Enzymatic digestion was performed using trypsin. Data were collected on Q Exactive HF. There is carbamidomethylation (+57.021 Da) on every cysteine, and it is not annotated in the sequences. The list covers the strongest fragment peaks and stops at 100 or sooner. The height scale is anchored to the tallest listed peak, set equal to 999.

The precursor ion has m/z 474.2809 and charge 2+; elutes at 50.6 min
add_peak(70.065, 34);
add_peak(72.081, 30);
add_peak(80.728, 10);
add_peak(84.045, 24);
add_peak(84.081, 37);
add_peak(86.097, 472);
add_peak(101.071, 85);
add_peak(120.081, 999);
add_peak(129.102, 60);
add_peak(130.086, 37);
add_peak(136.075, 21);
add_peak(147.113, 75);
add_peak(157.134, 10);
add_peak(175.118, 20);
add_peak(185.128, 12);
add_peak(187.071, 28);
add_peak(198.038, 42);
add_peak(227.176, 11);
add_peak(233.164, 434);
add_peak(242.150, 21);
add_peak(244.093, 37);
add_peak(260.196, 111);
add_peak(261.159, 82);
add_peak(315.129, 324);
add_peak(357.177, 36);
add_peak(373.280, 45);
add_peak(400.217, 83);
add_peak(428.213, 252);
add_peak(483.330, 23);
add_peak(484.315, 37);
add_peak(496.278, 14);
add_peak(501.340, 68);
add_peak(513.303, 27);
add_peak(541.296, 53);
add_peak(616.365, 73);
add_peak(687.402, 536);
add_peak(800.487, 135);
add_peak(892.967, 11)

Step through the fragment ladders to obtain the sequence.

From precursor m/z 474.2809 and charge 2+, the neutral mass comes to 946.547 Da.

y series (read from the C-terminus; start 19.018, water plus a proton):
y1 147.113: +128.095 = K
y2 260.196: +113.083 = L/I
y3 373.280: +113.084 = L/I
y4 501.340: +128.060 = Q
y5 616.365: +115.025 = D
y6 687.402: +71.037 = A
y7 800.487: +113.085 = L/I
What remains between the final y ion and the whole peptide (MH+)? 147.07 = F

Result: FLADQIIK, 946.549 Da (calculated). The mass differences alone cannot distinguish L from I.

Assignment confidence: 0.99
Peak assignments: immonium Q-17 (84.045), immonium K-17 (84.081), immonium L/I (86.097), immonium Q (101.071), immonium F (120.081), y1-18 (129.102), y1-17 (130.086), y1 (147.113), internal LA-28 (157.134), internal LA (185.128), internal AD (187.071), internal II (227.176), a2 (233.164), internal QI (242.150), internal DQ (244.093), y2 (260.196), b2 (261.159), internal ADQ (315.129), internal DQI (357.177), y3 (373.280), internal LADQ (428.213), y4-18 (483.330), y4-17 (484.315), y4 (501.340), y5 (616.365), y6 (687.402), y7 (800.487)